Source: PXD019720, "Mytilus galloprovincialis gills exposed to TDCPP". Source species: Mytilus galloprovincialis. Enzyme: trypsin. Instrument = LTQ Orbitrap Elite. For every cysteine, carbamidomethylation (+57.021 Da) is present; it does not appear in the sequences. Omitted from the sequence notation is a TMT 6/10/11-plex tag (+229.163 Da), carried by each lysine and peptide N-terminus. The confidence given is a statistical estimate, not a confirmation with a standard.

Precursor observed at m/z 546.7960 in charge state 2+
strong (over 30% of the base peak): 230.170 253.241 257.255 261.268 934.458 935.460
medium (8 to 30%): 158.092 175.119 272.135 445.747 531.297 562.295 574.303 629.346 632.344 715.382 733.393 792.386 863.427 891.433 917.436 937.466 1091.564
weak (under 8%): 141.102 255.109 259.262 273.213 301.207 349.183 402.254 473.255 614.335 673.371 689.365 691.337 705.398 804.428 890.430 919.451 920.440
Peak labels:
  175.119 y1 +R
  562.295 y5
  691.337 y6 +Q[+0.9840]
  792.386 y7 +T
  301.207 b1 +A
  402.254 b2 +T
  531.297 b3 +Q[+0.9840]
  632.344 b4 +T
  733.393 b5 +T
  804.428 b6 +A
  158.092 y1-17
  272.135 y2-17
  614.335 b4-18
  715.382 b5-18
  273.213 a1
  705.398 a5
  230.170 whole tag
Putative peptide: ATQ[+0.9840]TTANR - 0.99
Molecular formula: C41[13C]4H78N13[15N]O17 | Bonds covered: 7 of 7 | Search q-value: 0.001 | Residues whose order the peaks leave open: none